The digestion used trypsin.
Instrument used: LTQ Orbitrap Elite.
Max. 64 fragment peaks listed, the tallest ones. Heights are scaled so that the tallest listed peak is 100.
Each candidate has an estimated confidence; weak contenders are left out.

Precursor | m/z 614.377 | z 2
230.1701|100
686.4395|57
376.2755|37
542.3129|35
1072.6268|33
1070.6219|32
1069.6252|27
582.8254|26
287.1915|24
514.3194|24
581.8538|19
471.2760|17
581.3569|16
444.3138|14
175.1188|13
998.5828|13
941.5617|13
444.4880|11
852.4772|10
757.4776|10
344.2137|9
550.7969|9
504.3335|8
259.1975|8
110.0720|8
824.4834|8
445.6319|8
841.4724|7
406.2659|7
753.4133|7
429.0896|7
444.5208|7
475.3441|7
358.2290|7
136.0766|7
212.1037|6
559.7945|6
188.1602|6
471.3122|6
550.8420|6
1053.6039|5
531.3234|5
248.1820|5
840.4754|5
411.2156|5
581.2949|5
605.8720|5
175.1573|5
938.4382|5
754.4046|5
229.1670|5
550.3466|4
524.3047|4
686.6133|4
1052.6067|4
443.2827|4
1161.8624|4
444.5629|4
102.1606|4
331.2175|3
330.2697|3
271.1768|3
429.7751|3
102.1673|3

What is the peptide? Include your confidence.
(tmt)-GPSAPNVK(tmt) (99%)

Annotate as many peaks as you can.
230.17 -> intact tag, 259.20 -> a1, 287.19 -> b1, 376.28 -> y1, 443.28 -> a3, 471.28 -> b3, 475.34 -> y2, 514.32 -> a4, 524.30 -> b4-18, 542.31 -> b4, 686.44 -> y4, 753.41 -> b6, 757.48 -> y5, 824.48 -> a7, 852.48 -> b7, 941.56 -> y7

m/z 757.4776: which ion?
The peak at m/z 757.4776 belongs to y5, i.e. the last 5 residues (APNVK), charge 1+.